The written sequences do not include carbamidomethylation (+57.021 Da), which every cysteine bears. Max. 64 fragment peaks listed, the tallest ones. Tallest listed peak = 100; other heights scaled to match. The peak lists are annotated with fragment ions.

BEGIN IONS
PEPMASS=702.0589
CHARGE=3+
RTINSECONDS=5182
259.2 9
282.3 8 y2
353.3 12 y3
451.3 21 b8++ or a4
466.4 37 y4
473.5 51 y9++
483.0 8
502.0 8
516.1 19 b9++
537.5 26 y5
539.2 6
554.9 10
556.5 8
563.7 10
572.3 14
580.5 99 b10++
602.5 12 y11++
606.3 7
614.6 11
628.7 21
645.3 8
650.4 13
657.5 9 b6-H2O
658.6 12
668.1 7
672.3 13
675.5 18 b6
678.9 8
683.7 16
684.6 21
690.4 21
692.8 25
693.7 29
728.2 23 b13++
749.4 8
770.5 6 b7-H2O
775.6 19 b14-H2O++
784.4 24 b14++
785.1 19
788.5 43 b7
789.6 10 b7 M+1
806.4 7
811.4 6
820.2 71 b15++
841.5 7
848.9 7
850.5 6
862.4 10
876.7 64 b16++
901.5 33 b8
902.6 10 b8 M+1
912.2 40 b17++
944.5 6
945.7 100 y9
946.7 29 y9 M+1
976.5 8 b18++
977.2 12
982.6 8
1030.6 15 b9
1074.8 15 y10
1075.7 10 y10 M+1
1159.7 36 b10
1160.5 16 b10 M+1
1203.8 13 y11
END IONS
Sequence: HPDEPVLLEEPVVLALAEK(+6.02) 0.99
Modified residues: a heavy SILAC label on K19
Molecular formula: C90[13C]6H156N22O30
Theoretical neutral mass: 2103.1559 Da
Mass error: -0.5 ppm
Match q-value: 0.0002
Protein match: Aldo-keto reductase family 1 member A1 (Akr1a1, Q9JII6)
Measured neutral mass: 2103.155 Da
Stretches of unproven order: H1-V6, P11-V13

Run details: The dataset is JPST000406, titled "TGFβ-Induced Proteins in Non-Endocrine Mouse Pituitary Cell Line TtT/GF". The biological material was derived from Mus musculus. The protease here was trypsin. The data come from LTQ Orbitrap. Fragment masses are of low resolution, good to about 0.5 m/z.